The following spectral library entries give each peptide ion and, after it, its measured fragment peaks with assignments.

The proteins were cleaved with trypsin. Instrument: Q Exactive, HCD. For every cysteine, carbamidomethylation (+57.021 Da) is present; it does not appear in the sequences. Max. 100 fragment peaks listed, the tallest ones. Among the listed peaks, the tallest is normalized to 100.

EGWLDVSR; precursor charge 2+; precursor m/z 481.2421
183.112,"2" / 185.129,"3" / 185.165,"3" / 186.088,"2"
186.124,"2" / 187.087,"30" / 187.108,"12" int. VS / 197.128,"13"
201.122,"3" int. LD-CO / 203.066,"3" / 216.114,"3" int. GW-CO / 229.119,"3" int. LD
239.117,"2" / 244.109,"9" int. GW / 245.125,"19" y2-NH3 / 255.149,"3"
261.124,"3" / 262.152,"21" y2 / 272.177,"4" / 284.124,"2"
284.171,"3" / 296.200,"2" / 297.199,"3" / 298.138,"2"
309.134,"2" / 316.183,"2" / 318.094,"3" / 327.145,"10"
337.130,"5" / 343.211,"3" y3-H2O / 355.140,"17" b3-H2O / 361.221,"69" y3
367.195,"3" / 373.144,"3" / 401.287,"2" / 411.227,"24"
458.238,"3" y4-H2O / 459.219,"9" y4-NH3 / 476.247,"100" y4 / 514.375,"3"
571.320,"4" y5-H2O / 589.332,"75" y5 / 645.409,"5" / 742.409,"2"
748.398,"10" / 759.678,"3" / 760.436,"5" / 775.415,"11" y6
832.428,"9" y7 / 843.152,"3" / 970.960,"3"
Certainty: very strong, 99%

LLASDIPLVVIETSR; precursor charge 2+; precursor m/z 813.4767
183.113,"3" / 183.149,"4" int. IP-CO / 185.129,"3" int. LA / 185.164,"2" int. LV-CO
187.144,"2" / 189.102,"2" / 195.113,"4" / 197.129,"2"
199.180,"22" a2 / 199.626,"2" / 201.124,"3" / 202.122,"2"
211.144,"9" int. IP / 212.105,"2" / 213.087,"4" int. ET-H2O / 213.160,"2" int. LV
215.140,"4" int. IE-CO / 217.083,"4" / 227.103,"2" / 227.175,"22" b2
228.135,"5" / 231.097,"3" int. ET / 233.166,"3" / 240.134,"2"
242.151,"2" / 243.134,"4" int. IE / 244.096,"2" / 251.103,"3"
254.151,"2" int. LAS-H2O / 256.092,"3" int. ASD-H2O / 261.160,"8" / 272.162,"3" int. LAS
274.103,"4" int. ASD / 284.121,"2" / 300.157,"2" / 310.213,"13" int. PLV
311.171,"4" / 312.156,"3" / 316.151,"3" int. SDI / 341.183,"3"
359.193,"3" / 363.201,"5" y3 / 366.637,"2" / 368.193,"6"
386.202,"3" / 387.187,"6" int. LASD / 409.283,"4" int. PLVV / 418.597,"3"
429.240,"3" / 482.268,"2" b5-H2O / 482.750,"2" / 485.301,"3"
500.275,"9" b5 / 551.101,"3" / 580.138,"3" / 632.389,"3"
651.408,"3" int. PLVVIE / 673.368,"3" / 704.396,"5" y6 / 764.697,"4"
768.358,"3" / 779.451,"4" / 786.718,"4" / 803.473,"3" y7
803.986,"5" / 804.736,"5" / 806.817,"4" / 807.148,"9"
808.980,"5" / 964.497,"14" / 1013.600,"100" y9 / 1126.687,"14" y10
1221.635,"5" / 1241.710,"5" y11 / 1328.756,"5" y12 / 1335.658,"3"
1399.781,"14" y13
Certainty: very strong, 99%

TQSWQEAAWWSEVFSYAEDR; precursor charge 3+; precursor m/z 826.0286
180.103,"5" / 183.113,"7" / 185.093,"4" / 185.165,"5"
187.087,"8" / 195.113,"8" / 199.107,"5" / 199.181,"6"
201.087,"7" / 201.124,"7" / 207.112,"7" / 211.144,"5"
212.103,"5" b2-H2O / 213.160,"5" / 215.139,"7" / 217.081,"9"
226.118,"5" / 229.118,"8" / 230.114,"12" b2 / 233.129,"23"
240.137,"6" / 241.081,"6" / 242.150,"5" / 243.134,"8"
256.166,"34" / 258.108,"5" / 261.124,"24" / 267.147,"5"
268.168,"11" / 273.120,"5" y2-NH3 / 274.119,"7" / 290.147,"22" y2
299.132,"4" b3-H2O / 317.146,"6" b3 / 329.148,"5" int. QEA / 369.250,"7"
374.209,"29" / 385.151,"8" / 389.674,"5" / 399.912,"5"
456.784,"6" / 459.299,"7" / 471.039,"6" / 473.280,"7"
485.644,"7" / 487.295,"8" / 488.965,"6" / 490.226,"11" y4
492.258,"8" / 498.291,"8" / 501.314,"11" / 502.059,"6"
505.815,"6" / 518.325,"7" / 526.582,"8" / 533.837,"9"
538.339,"6" / 554.591,"7" / 555.094,"7" / 558.340,"8"
565.354,"7" / 567.606,"11" / 586.368,"9" / 602.257,"7"
652.560,"7" / 653.288,"33" y5 / 668.455,"6" / 671.421,"10"
697.421,"6" / 731.963,"10" / 740.323,"46" y6 / 762.344,"8"
768.678,"6" / 791.502,"9" / 792.716,"8" / 795.003,"8"
795.482,"9" / 799.477,"33" / 810.226,"9" / 814.503,"9"
816.496,"27" / 816.756,"23" / 817.873,"8" / 820.490,"22"
820.748,"41" / 821.494,"29" / 821.734,"23" / 822.006,"21"
887.391,"100" y7 / 927.544,"10" / 986.453,"38" y8 / 1055.599,"27"
1115.504,"20" y9 / 1127.477,"8" / 1154.646,"18" / 1202.531,"57" y10
1283.703,"10" / 1388.610,"8" y11 / 1396.802,"8" / 2532.366,"8"
Certainty: strong, 90%

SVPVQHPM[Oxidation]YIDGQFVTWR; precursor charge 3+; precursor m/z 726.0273
181.097,"8" / 186.088,"7" int. GQ / 187.108,"21" b2 / 190.098,"4"
197.128,"22" int. VP / 219.150,"8" / 220.120,"14" / 221.104,"18"
235.119,"12" int. HP / 245.096,"20" int. PM[Oxidation] / 248.114,"10" / 249.098,"21"
249.160,"9" / 260.140,"4" int. TW-CO / 266.125,"6" int. QH / 280.152,"4"
283.107,"3" / 288.134,"8" int. TW / 300.146,"8" / 301.115,"7" int. DGQ
307.675,"4" / 316.178,"3" / 325.187,"53" int. PVQ / 333.158,"3" int. GQF
344.171,"15" y2-NH3 / 345.169,"3" / 353.671,"30" / 361.200,"16" y2
365.195,"7" int. VQH / 380.165,"3" / 389.207,"7" / 393.189,"30"
403.204,"4" / 408.159,"7" int. PM[Oxidation]Y / 409.722,"3" y6-H2O^2 / 418.217,"3"
421.205,"24" / 434.252,"35" / 435.202,"19" / 444.233,"3" y3-H2O
445.224,"12" y3-NH3 / 445.747,"3" / 462.178,"3" / 462.246,"100" y3
477.746,"10" / 493.246,"7" / 521.243,"4" int. PM[Oxidation]YI / 544.292,"3" y4-NH3
549.259,"8" / 561.316,"50" y4 / 572.270,"9" / 586.285,"7"
636.272,"7" int. PM[Oxidation]YID / 642.332,"3" / 645.278,"3" / 706.334,"18" int. PVQHPM[Oxidation]
708.385,"68" y5 / 716.968,"6" / 717.959,"3" / 732.866,"7"
765.357,"3" / 792.394,"13" / 801.885,"3" / 805.413,"6"
807.411,"3" / 819.412,"12" y6-NH3 / 821.357,"3" / 833.401,"4" y13^2
836.438,"10" y6 / 841.402,"12" / 849.435,"7" / 869.396,"20"
876.434,"14" y7-NH3 / 883.371,"3" / 888.425,"4" y14-H2O^2 / 893.464,"96" y7
895.458,"7" / 919.480,"3" / 954.487,"4" / 963.482,"8" y16-CH4SO^2
964.472,"7" / 982.479,"8" / 986.472,"3" y16-H2O^2 / 991.463,"10" y8-NH3
995.484,"7" y16^2 / 1008.491,"69" y8 / 1033.505,"4" / 1076.521,"3"
1097.502,"6" / 1121.573,"21" y9 / 1154.535,"3" / 1282.600,"8"
1283.586,"4" / 1284.632,"24" y10 / 1367.676,"11" y11-CH4SO / 1446.720,"4"
1447.723,"4" / 1464.731,"94" y12-CH4SO / 1528.727,"17" y12 / 1601.795,"8" y13-CH4SO
Certainty: very strong, 99%

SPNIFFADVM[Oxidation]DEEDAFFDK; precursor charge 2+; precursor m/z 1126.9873
180.101,"4" / 183.113,"21" / 184.108,"11" int. PN-CO / 185.092,"84" b2
200.140,"44" int. NI-CO / 201.125,"6" / 205.097,"4" / 211.143,"5"
212.103,"95" int. PN / 213.088,"6" / 219.113,"7" int. FA / 226.118,"5"
228.134,"28" int. NI / 244.132,"4" y2-H2O / 245.077,"5" int. DE / 247.110,"5" int. VM[Oxidation]
258.146,"8" / 262.139,"43" y2 / 263.102,"5" int. FD / 267.149,"26" int. FF-CO
271.139,"6" a3 / 279.096,"5" / 280.166,"5" / 281.125,"30" b3-H2O
282.108,"15" b3-NH3 / 286.142,"5" int. ADV / 295.145,"8" int. FF / 297.192,"11"
299.136,"100" b3 / 302.151,"22" / 303.117,"4" / 313.225,"8"
325.154,"7" / 325.188,"52" int. PNI / 334.141,"20" int. FAD / 336.119,"9"
341.221,"6" / 343.164,"5" / 343.201,"4" / 349.192,"5"
353.218,"7" / 359.193,"20" / 362.138,"7" int. DVM[Oxidation] / 364.686,"4"
366.181,"6" int. FFA / 367.198,"8" / 373.156,"5" / 384.224,"89" a4
394.209,"9" b4-H2O / 395.194,"10" b4-NH3 / 401.182,"8" / 409.208,"47" y3
410.169,"5" int. FFD / 412.219,"72" b4 / 418.136,"5" / 427.237,"5"
456.209,"5" / 456.283,"6" / 457.166,"6" / 468.287,"6"
472.257,"6" int. PNIF / 481.208,"7" int. FFAD / 483.255,"6" / 486.270,"5"
499.288,"6" / 514.266,"23" / 521.152,"7" int. M[Oxidation]DEE / 531.295,"8" a5
541.280,"9" b5-H2O / 542.268,"8" b5-NH3 / 556.275,"37" y4 / 559.288,"26" b5
582.327,"8" / 596.338,"9" / 600.334,"10" / 612.369,"5"
627.316,"51" y5 / 636.181,"8" / 666.291,"6" / 677.400,"10"
685.429,"9" / 695.410,"18" / 713.421,"17" / 742.348,"32" y6
871.389,"19" y7 / 925.408,"8" / 1000.426,"10" y8 / 1069.388,"8"
1115.442,"7" y9 / 1116.038,"7" / 1176.545,"8" / 1198.493,"21" y10-CH4SO
1262.508,"8" y10 / 1297.571,"10" / 1412.595,"10" y12-CH4SO / 1483.623,"27" y13-CH4SO
Certainty: very strong, 99%